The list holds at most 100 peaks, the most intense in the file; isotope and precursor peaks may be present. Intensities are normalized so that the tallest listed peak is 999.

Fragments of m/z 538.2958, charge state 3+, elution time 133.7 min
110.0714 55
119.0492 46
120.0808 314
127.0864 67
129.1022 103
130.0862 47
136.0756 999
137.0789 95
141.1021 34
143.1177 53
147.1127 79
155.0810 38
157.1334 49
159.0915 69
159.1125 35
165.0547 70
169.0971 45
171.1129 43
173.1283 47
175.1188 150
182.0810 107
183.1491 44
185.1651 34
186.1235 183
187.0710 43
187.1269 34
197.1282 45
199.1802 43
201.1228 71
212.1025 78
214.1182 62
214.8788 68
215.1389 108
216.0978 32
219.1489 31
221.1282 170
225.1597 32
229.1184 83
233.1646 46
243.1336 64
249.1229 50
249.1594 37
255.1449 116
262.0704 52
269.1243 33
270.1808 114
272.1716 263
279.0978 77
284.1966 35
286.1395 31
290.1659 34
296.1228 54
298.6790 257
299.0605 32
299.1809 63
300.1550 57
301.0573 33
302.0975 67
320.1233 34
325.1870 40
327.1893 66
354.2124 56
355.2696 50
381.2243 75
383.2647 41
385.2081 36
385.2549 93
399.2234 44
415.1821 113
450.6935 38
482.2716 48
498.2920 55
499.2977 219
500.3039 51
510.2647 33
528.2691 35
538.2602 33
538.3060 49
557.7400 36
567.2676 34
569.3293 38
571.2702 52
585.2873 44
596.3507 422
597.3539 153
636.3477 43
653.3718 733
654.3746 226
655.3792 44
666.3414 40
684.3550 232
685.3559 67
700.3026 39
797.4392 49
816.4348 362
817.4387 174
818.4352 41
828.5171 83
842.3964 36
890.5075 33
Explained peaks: 175.1188 = y1, 272.1716 = y2, 385.2549 = y3, 499.2977 = y4, 596.3507 = y5, 298.6790 = y5 2+, 653.3718 = y6, 327.1893 = y6 2+, 816.4348 = y7, 270.1808 = b3, 383.2647 = b4, 498.2920 = b5, 569.3293 = b6, 684.3550 = b7, 797.4392 = b8, 255.1449 = y2-NH3, 482.2716 = y4-NH3, 290.1659 = y5-NH3 2+, 636.3477 = y6-NH3, 666.3414 = b7-H2O, 129.1022 = a2, 355.2696 = a4, 127.0864 = int. GP-CO, 143.1177 = int. GI-CO, 155.0810 = int. GP, 171.1129 = int. GI, 187.0710 = int. DA, 201.1228 = int. LD-CO, 212.1025 = int. PN, 229.1184 = int. LD, 269.1243 = int. GPN, 284.1966 = int. GIL, 300.1550 = int. LDA, 302.0975 = int. DAD, 325.1870 = int. PNI, 399.2234 = int. GILD, 415.1821 = int. LDAD, 136.0756 = imm. Y, 137.0789 = imm. Y isotope, 299.1809 = y5 2+ isotope, 500.3039 = y4 isotope, 597.3539 = y5 isotope, 654.3746 = y6 isotope, 655.3792 = y6 2nd isotope, 685.3559 = b7 isotope, 817.4387 = y7 isotope, 818.4352 = y7 2nd isotope
Sequence: VGILDADIYGPNIPR [80%]; VGLLDADIYGPNIPR [15%]

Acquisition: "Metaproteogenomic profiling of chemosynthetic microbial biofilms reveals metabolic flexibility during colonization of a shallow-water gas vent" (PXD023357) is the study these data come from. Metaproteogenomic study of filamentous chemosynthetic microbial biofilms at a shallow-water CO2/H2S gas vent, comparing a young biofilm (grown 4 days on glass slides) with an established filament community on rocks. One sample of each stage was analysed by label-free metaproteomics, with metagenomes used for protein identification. The protease used was trypsin.